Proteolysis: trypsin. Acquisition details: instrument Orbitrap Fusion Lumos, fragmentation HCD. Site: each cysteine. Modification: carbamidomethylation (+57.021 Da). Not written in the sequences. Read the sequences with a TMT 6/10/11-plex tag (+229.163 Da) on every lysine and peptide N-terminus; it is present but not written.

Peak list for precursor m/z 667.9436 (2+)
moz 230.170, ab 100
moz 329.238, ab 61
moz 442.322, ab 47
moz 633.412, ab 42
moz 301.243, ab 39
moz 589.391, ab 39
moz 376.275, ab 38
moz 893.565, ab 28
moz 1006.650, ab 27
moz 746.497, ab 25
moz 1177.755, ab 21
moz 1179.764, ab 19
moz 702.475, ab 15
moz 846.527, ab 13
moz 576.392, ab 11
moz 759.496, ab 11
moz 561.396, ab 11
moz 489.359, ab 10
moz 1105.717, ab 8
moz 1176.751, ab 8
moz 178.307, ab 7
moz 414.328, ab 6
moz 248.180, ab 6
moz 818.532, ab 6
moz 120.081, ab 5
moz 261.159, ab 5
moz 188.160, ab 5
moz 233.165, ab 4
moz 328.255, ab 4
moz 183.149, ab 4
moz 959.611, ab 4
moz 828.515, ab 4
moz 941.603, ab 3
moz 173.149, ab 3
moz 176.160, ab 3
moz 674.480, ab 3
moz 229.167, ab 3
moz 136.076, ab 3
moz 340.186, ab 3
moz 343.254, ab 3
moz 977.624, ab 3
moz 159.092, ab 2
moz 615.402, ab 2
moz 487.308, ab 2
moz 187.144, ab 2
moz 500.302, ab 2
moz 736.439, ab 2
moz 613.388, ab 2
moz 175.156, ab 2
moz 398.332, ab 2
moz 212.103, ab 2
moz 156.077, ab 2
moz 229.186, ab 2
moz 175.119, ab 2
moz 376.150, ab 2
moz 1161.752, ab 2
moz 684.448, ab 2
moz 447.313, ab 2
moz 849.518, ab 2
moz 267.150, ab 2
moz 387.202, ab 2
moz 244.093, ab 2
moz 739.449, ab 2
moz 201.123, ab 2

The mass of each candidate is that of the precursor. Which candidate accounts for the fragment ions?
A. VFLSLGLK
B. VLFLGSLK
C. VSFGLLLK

Answer B: VLFLGSLK. Matched fragment ions of the b and y series: 8 for A, 14 for B and 6 for C.

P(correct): 99%
Peak annotations: {"y1": 376.275, "y2": 489.359, "y3": 576.392, "y4": 633.412, "y5": 746.497, "y6": 893.565, "y7": 1006.650, "b1": 329.238, "b2": 442.322, "b3": 589.391, "b4": 702.475, "b5": 759.496, "b6": 846.527, "b7": 959.611, "y4-H2O": 615.402, "b6-H2O": 828.515, "b7-H2O": 941.603, "a1": 301.243, "a2": 414.328, "a3": 561.396, "a4": 674.480, "a6": 818.532, "SL internal": 201.123, "LF-CO internal": 233.165, "LF internal": 261.159, "Imm-F": 120.081, "whole tag": 230.170}